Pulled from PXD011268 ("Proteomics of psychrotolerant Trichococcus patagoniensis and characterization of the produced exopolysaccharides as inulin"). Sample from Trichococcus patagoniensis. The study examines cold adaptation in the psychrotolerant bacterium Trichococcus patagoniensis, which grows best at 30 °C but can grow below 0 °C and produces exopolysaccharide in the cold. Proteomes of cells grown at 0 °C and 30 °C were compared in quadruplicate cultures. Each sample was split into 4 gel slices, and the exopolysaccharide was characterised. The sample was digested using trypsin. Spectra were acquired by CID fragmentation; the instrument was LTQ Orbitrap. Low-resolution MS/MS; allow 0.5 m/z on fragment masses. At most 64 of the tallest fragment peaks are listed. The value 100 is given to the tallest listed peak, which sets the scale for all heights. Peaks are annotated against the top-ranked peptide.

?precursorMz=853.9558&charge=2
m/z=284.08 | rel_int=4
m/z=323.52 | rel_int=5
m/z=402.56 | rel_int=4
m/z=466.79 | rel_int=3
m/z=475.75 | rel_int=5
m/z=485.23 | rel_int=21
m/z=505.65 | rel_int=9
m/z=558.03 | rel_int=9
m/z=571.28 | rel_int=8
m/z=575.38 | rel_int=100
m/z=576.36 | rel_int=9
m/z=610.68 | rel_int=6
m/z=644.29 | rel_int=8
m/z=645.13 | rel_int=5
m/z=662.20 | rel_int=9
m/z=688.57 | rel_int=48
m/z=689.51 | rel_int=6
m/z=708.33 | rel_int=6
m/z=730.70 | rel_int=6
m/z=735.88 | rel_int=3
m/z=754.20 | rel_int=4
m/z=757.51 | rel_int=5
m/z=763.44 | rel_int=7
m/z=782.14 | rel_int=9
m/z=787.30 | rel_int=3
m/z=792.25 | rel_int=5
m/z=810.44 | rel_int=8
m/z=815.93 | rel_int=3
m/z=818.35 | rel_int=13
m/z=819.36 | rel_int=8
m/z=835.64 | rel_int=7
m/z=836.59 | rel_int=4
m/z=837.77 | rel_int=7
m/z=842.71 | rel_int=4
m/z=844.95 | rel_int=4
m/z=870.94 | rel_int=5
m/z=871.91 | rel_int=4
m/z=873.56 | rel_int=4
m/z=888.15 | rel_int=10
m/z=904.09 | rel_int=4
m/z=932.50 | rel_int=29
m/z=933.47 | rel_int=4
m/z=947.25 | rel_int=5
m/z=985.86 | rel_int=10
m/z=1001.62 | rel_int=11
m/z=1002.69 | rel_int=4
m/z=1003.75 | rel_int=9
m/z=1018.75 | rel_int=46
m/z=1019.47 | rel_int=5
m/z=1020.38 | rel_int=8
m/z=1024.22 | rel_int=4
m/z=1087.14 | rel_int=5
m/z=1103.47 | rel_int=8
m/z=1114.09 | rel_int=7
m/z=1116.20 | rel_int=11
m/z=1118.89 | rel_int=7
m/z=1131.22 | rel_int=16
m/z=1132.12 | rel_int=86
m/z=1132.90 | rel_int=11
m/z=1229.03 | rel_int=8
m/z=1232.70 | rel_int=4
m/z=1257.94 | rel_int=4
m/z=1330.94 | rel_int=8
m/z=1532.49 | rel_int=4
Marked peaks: {"y(5)": 575.38, "y(6) +I": 688.57, "y(8) +LM": 932.50, "y(8)²⁺": 466.79, "y(9) +A": 1003.75, "y(12) +VID": 1330.94, "b(9)": 1019.47, "b(5)-H2O": 571.28, "b(7)-H2O": 757.51, "b(9)-H2O": 1001.62, "parent-H2O²⁺": 844.95, "y(5) 13C": 576.36, "y(6) 13C": 689.51, "y(8) 13C": 933.47, "b(9)-H2O 13C": 1002.69}
Rank 1: FNDVIDALMIPFGVR - very strong
PTMs: none
Precursor error: +6.4 ppm
Bond coverage: 5 of 14
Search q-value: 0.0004
Protein: Beta-galactosidase (C8U37_11660, A0A2T5IG11)
Measured neutral mass: 1705.897 Da